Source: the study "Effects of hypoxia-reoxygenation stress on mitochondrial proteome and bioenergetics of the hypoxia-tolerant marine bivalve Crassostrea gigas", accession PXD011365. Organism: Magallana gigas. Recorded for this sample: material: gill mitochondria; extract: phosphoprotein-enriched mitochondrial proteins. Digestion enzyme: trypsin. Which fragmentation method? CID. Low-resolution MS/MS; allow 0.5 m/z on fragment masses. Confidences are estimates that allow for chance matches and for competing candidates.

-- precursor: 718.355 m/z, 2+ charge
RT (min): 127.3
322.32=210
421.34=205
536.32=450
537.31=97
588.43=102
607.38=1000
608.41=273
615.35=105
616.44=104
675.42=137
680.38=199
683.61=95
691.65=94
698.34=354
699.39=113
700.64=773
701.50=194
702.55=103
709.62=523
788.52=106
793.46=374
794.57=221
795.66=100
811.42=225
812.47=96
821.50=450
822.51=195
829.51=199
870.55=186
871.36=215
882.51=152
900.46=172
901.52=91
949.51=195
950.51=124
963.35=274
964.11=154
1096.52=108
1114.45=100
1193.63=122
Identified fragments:
ion	m/z
y2	322.32
y3	421.34
y4	536.32
y4 13C	537.31
y5	607.38
y5 13C	608.41
b5	615.35
b6-H2O	698.34
b6-H2O 13C	699.39
p-H2O^2+	709.62
b7-H2O	811.42
b7-H2O 13C	812.47
y7	821.50
y7 13C	822.51
b7	829.51
b8-H2O	882.51
b8	900.46
b8 13C	901.52
y8	949.51
y8 13C	950.51
b10-H2O	1096.52
b10	1114.45
y10	1193.63
Shortlist:
1. ELDEQTIADVFR (prob. 0.99)
Modified residues: none
Chemical formula: C62H98N16O23
Calculated mass: 1434.6991 Da
Intensity explained: 62%
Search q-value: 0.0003
Protein match: Calcyphosin-like protein (CGI_10019267, K1QXF5)
Residues: 75-86
Taxon: Magallana gigas